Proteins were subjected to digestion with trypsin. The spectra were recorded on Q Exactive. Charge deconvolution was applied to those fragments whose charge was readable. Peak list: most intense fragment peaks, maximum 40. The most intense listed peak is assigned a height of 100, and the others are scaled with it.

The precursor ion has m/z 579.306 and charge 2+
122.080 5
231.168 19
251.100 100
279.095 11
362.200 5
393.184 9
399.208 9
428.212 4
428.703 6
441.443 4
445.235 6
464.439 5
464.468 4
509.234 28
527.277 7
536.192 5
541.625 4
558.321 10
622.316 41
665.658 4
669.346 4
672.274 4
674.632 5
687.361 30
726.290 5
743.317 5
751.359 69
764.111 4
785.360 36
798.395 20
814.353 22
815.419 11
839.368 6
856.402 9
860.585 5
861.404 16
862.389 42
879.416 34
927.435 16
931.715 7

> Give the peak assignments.
231.168 is y2; 428.212 is b4; 527.277 is b5; 785.360 is b7; 839.368 is b8-NH3; 856.402 is b8; 927.435 is b9

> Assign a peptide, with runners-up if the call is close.
IAENVEEAALV
Match probability: 0.99

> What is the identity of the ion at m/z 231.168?
m/z 231.168 is due to y2, that is, the last 2 residues (LV), charge 1+.

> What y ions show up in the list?
y2.

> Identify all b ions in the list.
b4, b5, b7, b8 and b9.